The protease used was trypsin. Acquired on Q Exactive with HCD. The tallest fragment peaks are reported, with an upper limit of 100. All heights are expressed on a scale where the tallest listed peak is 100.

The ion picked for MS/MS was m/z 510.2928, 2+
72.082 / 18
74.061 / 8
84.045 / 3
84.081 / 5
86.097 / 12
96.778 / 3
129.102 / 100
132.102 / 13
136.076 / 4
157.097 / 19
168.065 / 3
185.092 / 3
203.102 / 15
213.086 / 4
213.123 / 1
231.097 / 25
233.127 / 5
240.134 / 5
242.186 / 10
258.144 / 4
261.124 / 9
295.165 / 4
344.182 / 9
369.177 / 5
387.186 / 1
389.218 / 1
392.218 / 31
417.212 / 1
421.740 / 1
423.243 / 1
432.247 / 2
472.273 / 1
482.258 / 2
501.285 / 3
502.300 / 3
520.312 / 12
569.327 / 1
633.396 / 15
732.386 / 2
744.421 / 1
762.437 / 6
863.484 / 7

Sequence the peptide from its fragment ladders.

For the precursor at m/z 510.2928 in charge state 2+, the neutral mass is 1018.571 Da.

y ions read from the C-terminal end; the starting point is water plus a proton (19.018):
y1 132.102: +113.084 = L/I
y2 295.165: +163.063 = Y
y3 392.218: +97.053 = P
y4 520.312: +128.094 = K
y5 633.396: +113.084 = L/I
y6 762.437: +129.041 = E
y7 863.484: +101.047 = T
The gap from the last y ion to the whole peptide (MH+) is 156.09, which corresponds to a gap consistent with R, or G + V

b series, reading in from the N-terminus, initial value a proton (1.007):
b? 157.097: +156.090 = a gap consistent with R, or G + V
b? 258.144: +101.047 = T
b? 387.186: +129.042 = E

That gives [156.090 Da]TELKPYL; these steps do not settle the rest. Each L may be isoleucine.

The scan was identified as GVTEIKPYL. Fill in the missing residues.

GV accounts for the 156.090 gap (calc. 156.090).
Whole peptide: calculated 1018.570 Da, measured 1018.571.

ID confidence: high, 99%
Peak assignments: y(1) = 132.102, y(2) = 295.165, y(3) = 392.218, y(4) = 520.312, y(5) = 633.396, y(6) = 762.437, y(7) = 863.484, y(7)++ = 432.247, b(2) = 157.097, b(3) = 258.144, b(4) = 387.186, y(4)-H2O = 502.300, y(6)-H2O = 744.421, y(7)-H2O++ = 423.243, b(3)-H2O = 240.134, b(4)-H2O = 369.177, b(5)-H2O = 482.258, a(2) = 129.102, precursor-H2O++ = 501.285, TE-CO internal = 203.102, TE-H2O internal = 213.086, TE internal = 231.097, PY-CO internal = 233.127, IK internal = 242.186, PY internal = 261.124, TEI internal = 344.182, KPY internal = 389.218, TEIK internal = 472.273, imm V = 72.082, imm T = 74.061, imm E-H2O = 84.045, imm K-NH3 = 84.081, imm L/I = 86.097, imm Y = 136.076